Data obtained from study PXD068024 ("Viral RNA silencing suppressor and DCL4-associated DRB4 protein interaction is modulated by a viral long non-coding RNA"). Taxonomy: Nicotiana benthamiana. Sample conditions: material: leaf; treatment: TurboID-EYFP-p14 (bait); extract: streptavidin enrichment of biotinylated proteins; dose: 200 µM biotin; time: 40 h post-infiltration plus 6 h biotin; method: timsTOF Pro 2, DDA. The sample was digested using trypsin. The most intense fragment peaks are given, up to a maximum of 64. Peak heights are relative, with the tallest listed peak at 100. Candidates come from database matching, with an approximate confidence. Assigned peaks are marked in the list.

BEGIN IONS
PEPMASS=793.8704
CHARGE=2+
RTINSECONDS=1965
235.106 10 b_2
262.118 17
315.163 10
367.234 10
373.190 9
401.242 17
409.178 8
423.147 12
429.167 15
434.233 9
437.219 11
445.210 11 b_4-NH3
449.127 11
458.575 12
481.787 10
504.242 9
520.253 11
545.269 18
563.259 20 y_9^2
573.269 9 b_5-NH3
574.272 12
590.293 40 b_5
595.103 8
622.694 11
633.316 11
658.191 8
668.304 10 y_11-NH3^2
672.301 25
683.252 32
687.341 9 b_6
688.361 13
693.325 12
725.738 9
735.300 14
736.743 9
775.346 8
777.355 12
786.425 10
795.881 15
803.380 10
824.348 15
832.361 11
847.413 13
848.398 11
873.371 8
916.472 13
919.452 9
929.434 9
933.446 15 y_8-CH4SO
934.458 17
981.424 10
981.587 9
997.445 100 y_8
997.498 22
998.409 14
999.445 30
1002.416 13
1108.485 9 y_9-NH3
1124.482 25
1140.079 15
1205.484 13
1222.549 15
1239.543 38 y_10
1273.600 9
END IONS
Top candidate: AYLNQPDFVNM[Oxidation]MK, 50%; alternatively AYLNQPDFVNMM[Oxidation]K, 40%
Positional isomers that this scan does not fully resolve.
Measured neutral mass: 1585.726 Da